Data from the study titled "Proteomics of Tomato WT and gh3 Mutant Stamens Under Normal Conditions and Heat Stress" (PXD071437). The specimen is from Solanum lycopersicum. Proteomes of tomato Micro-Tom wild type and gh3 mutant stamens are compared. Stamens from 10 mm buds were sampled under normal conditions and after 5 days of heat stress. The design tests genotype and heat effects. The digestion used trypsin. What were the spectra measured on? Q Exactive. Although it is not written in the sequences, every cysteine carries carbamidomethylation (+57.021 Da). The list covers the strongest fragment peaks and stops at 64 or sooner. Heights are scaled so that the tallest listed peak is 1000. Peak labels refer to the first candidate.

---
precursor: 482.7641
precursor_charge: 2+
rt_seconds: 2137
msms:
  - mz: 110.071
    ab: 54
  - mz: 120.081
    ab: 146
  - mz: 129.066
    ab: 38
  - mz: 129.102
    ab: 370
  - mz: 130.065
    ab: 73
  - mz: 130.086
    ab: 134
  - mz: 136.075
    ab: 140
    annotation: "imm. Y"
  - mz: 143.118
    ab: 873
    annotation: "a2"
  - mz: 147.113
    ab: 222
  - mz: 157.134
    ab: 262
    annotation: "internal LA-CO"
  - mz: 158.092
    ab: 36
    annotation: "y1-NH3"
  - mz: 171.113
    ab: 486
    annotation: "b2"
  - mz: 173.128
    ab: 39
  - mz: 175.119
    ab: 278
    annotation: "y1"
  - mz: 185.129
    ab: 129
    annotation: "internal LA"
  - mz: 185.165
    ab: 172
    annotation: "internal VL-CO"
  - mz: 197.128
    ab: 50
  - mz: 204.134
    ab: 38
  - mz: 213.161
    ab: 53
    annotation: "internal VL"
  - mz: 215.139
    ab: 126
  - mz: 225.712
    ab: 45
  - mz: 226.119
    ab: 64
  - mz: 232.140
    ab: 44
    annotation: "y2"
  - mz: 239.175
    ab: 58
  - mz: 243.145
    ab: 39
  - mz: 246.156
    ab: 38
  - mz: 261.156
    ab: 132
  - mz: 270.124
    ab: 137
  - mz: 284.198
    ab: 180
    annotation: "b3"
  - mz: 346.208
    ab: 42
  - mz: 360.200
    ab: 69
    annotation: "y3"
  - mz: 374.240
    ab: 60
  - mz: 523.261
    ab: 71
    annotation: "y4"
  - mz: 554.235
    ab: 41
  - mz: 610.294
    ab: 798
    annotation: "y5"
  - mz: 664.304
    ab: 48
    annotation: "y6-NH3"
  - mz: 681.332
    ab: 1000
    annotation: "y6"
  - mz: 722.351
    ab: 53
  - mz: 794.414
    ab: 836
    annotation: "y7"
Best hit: AVLASYQGR, 0.99
Chemical formula: C42H69N13O13
Monoisotopic mass: 963.5138 Da
Precursor mass error: -0.1 ppm
Bonds covered: 7 of 8
Protein: Mitochondrial import inner membrane translocase subunit TIM50 (LOC101255437, A0A3Q7IBA4)
Taxon: Solanum lycopersicum
Precursor neutral mass: 963.514 Da
Order not shown by the fragments: A1-V2